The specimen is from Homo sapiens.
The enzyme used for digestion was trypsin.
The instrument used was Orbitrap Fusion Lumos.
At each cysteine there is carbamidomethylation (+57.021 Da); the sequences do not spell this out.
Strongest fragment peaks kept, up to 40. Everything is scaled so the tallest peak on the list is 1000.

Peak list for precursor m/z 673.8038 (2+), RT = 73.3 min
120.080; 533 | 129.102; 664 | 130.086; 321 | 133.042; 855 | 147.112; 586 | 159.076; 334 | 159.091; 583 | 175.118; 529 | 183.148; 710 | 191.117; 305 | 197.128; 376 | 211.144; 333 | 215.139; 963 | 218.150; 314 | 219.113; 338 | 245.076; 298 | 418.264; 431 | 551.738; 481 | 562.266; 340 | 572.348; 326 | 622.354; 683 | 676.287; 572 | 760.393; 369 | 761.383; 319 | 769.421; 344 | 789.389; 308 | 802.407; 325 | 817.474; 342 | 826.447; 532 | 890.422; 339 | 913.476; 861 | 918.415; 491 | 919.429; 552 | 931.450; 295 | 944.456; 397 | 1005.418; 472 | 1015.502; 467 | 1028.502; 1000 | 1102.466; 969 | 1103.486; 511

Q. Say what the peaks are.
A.
imm F: 120.080
y1-H2O: 129.102
y1-NH3: 130.086
imm C(cam): 133.042
y1: 147.112
b2: 159.076
y2: 218.150
y4: 418.264
y6: 622.354
y7: 769.421
y8: 826.447
y9: 913.476
y10: 1028.502

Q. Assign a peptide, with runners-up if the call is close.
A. TGCDSGFGFSLAK - 99%

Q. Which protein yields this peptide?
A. D-beta-hydroxybutyrate dehydrogenase, mitochondrial (BDH1, Q02338), residues 61 to 73.

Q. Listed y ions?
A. y1, y2, y4, y6, y7, y8, y9 and y10.